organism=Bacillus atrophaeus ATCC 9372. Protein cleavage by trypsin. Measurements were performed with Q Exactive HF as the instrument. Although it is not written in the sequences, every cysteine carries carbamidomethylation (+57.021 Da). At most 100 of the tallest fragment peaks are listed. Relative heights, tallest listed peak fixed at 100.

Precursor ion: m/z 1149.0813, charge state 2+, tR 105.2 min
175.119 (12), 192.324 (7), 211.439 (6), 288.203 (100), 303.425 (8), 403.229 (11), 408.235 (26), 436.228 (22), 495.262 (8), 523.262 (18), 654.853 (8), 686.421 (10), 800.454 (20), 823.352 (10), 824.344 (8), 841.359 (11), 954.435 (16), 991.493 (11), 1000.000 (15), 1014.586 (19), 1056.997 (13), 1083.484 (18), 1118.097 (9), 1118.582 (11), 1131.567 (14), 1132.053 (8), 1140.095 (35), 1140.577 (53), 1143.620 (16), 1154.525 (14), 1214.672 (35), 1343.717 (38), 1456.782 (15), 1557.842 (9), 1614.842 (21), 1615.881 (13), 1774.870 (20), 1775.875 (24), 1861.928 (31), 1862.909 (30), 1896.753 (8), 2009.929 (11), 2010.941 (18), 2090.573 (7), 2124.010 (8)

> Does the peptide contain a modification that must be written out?
No, none to report.

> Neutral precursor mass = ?
(m/z − 1.00728) × 2 = 2296.148 Da.

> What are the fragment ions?
175.119 -> y(1), 288.203 -> y(2), 403.229 -> y(3), 686.421 -> y(6), 800.454 -> y(7), 1014.586 -> y(9), 1143.620 -> y(10), 1214.672 -> y(11), 1343.717 -> y(12), 1456.782 -> y(13), 1557.842 -> y(14), 1614.842 -> y(15), 1774.870 -> y(16), 1861.928 -> y(17), 1000.000 -> y(18)^2, 436.228 -> b(4), 523.262 -> b(5), 841.359 -> b(8), 954.435 -> b(9), 1083.484 -> b(10), 1154.525 -> b(11), 2009.929 -> b(19), 991.493 -> y(18)-NH3^2, 823.352 -> b(8)-H2O, 824.344 -> b(8)-NH3, 408.235 -> a(4), 495.262 -> a(5), 1140.095 -> precursor-H2O^2, 1140.577 -> precursor-NH3^2, 1775.875 -> y(16) iso1, 2010.941 -> b(19) iso1

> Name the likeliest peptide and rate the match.
  LANHSCGTIEAETINGLIDLR (99%)

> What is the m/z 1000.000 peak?
The m/z 1000.000 peak is y(18)^2, meaning the last 18 residues (HSCGTIEAETINGLIDLR), charge 2+.

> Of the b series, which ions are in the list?
b4, b5, b8, b9, b10, b11 and b19.

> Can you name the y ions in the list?
y1, y2, y3, y6, y7, y9, y10, y11, y12, y13, y14, y15, y16, y17 and y18.

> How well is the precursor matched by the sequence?
Theory gives m/z 1149.0813; the error is then 0.0 ppm.